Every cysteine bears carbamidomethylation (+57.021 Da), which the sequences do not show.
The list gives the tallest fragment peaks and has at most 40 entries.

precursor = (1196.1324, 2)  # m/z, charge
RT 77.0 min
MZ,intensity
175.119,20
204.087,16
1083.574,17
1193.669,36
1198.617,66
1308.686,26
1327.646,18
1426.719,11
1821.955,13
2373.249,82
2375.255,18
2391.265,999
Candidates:
#1 AVLSAEQLRDDEVHAGLGELLR [60%]
#2 none of these [40%]
Measured neutral mass: 2390.250 Da
Fragment annotation:
y1 175.12
y11 1193.67
y12 1308.69
b10 1083.57
b11 1198.62
b12 1327.65
b13 1426.72
p 2391.27

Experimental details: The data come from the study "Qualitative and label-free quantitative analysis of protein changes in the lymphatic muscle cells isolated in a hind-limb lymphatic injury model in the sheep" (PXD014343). The biological source of the sample is Ovis aries. The peptides come from proteins digested with trypsin. Mass spectrometer: Q Exactive.